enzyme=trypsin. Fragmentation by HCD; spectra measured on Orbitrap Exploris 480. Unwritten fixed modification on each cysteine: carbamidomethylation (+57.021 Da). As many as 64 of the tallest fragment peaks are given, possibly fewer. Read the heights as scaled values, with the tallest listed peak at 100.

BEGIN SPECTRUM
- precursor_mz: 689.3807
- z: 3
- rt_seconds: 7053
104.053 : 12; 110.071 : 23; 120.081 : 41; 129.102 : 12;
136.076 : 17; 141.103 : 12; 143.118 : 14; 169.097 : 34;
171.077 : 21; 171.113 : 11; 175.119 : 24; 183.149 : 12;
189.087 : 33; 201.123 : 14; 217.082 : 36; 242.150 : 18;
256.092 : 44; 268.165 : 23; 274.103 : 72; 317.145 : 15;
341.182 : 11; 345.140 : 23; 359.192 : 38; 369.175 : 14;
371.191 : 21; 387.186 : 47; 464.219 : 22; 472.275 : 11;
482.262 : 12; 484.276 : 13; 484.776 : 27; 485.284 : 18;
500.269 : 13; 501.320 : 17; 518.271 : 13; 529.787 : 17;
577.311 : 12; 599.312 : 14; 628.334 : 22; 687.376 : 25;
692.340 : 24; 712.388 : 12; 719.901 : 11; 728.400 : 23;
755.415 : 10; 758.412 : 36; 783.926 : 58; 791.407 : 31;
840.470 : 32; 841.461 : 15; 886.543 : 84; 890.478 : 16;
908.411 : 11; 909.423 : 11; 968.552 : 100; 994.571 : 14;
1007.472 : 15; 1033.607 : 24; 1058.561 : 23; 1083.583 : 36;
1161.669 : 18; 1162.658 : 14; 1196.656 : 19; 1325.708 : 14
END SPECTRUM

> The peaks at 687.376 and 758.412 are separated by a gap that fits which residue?
The peaks are 71.036 apart, matching alanine (A) with residue mass 71.037.

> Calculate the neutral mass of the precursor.
With 1.00728 as the proton mass, (m/z − 1.00728) × 3 = 2065.120 Da.

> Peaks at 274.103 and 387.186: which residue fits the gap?
The gap is 113.083, which matches leucine or isoleucine (L/I), residue mass 113.084.

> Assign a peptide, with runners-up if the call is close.
N(deam)TGLIGAIELDPIAGEPTKR
Certainty: almost certain, 98%
Not ruled out: none found

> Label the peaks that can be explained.
143.118 → internal GL-CO
171.113 → internal GL
175.119 → y1
189.087 → a2
217.082 → b2
242.150 → internal IGA
256.092 → b3-H2O
274.103 → b3
359.192 → a4
369.175 → b4-H2O
371.191 → y7-NH3++
387.186 → b4
472.275 → a5
482.262 → b5-H2O
484.776 → y9++
500.269 → b5
501.320 → y4
628.334 → b7
687.376 → y6
719.901 → y13++
755.415 → y14++
758.412 → y7
783.926 → y15++
840.470 → y16++
968.552 → y9
1083.583 → y10
1196.656 → y11
1325.708 → y12

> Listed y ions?
y1, y4, y6, y7, y9, y10, y11, y12, y13, y14, y15 and y16.

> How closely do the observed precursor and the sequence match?
Calculation gives m/z 689.3758, hence an error of +7.1 ppm.